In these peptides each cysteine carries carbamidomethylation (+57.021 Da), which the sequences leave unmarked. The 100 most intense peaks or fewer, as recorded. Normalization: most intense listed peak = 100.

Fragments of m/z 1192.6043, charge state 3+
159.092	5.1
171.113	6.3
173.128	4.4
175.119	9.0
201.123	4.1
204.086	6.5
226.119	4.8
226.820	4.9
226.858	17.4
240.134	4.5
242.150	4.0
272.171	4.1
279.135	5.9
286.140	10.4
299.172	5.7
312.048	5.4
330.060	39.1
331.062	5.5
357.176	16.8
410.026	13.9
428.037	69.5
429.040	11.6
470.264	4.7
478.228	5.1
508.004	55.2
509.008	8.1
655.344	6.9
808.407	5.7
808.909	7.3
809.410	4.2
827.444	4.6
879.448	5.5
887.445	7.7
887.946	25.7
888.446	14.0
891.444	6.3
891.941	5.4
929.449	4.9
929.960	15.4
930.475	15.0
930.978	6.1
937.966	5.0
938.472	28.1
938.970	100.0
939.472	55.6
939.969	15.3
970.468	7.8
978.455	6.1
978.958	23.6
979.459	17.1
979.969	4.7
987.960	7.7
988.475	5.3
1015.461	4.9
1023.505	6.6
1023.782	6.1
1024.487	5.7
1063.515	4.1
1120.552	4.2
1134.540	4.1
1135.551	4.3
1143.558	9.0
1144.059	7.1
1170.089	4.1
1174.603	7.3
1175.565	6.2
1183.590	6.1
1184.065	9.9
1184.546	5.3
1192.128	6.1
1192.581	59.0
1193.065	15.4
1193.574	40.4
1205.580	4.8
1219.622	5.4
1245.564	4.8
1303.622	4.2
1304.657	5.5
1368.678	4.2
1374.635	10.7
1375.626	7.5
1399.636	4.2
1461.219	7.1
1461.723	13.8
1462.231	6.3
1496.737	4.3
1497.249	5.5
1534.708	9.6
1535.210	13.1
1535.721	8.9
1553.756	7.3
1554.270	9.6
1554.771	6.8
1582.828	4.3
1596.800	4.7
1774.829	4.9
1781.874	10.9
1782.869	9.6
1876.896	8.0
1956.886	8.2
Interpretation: AVDAINAGQEAVVVLDQTPFYAESGGQVGDKGELK, probability 0.90
Formula: C156H247N41O55
Monoisotopic mass: 3574.7791 Da
Precursor mass error: +3.3 ppm
Matched intensity: 13%
Cleavages seen: 10 of 34
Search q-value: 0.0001
Source protein: Alanine--tRNA ligase (alaS, Q8X3W8)
Residues: 479-513
Neutral mass: 3574.791 Da
Residues whose order the peaks leave open: A1-V2, G8-Q9, E10-L15, D16-T18, P19-E23, S24-K35
Ions assigned:
y12: 1174.603
y17: 1781.874
y17^2+: 891.444
y20^2+: 1063.515
y26^2+: 1368.678
y28^2+: 1461.219
y29^2+: 1496.737
y30^2+: 1553.756
b2: 171.113
b3: 286.140
b4: 357.176
b5: 470.264
b7: 655.344
y17^2+ iso1: 891.941
y28^2+ iso1: 1461.723
y28^2+ iso2: 1462.231
y29^2+ iso1: 1497.249
y30^2+ iso1: 1554.270
y30^2+ iso2: 1554.771
y17 iso1: 1782.869

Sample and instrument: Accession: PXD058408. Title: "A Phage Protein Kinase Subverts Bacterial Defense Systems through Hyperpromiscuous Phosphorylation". The sample is from Escherichia coli. Conditions of this sample: material: cells. The protease here was trypsin. Fragmentation was carried out by HCD.